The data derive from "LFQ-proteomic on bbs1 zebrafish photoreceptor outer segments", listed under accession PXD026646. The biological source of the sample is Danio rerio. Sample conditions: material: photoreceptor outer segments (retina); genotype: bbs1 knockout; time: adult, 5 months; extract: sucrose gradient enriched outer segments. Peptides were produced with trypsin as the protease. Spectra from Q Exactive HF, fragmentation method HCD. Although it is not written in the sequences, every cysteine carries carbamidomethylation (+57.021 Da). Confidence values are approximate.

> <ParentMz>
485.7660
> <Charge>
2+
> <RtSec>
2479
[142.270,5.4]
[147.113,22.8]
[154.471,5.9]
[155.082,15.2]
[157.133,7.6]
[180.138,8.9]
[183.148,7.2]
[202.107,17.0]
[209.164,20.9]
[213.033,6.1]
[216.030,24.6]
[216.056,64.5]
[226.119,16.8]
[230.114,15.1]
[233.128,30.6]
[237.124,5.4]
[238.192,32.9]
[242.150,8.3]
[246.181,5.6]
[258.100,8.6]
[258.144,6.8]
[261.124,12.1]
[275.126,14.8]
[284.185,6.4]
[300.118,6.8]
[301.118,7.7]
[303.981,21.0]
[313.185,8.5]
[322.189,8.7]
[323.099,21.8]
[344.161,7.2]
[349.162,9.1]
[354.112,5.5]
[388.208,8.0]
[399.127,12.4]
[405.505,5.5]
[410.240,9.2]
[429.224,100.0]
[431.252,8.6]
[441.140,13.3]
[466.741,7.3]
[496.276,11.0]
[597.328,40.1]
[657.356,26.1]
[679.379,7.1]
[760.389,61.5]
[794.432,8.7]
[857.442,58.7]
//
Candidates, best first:
* IPYTYSVK: high, 99%
Elemental formula: C47H71N9O13 | Calculated mass: 969.5171 Da | Explained intensity: 36% | Bond coverage: 6 of 7 | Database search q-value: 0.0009 | Protein: Transmembrane 9 superfamily member (tm9sf2, Q7ZUF5) | Residues: 262-269 | Species: Danio rerio | Measured neutral mass: 969.517 Da | Residues the ladder does not order: Y5-S6
Assigned peaks: 147.113 (y1); 183.148 (a2); 246.181 (y2); 429.224 (y7²⁺); 496.276 (y4); 597.328 (y5); 760.389 (y6); 857.442 (y7)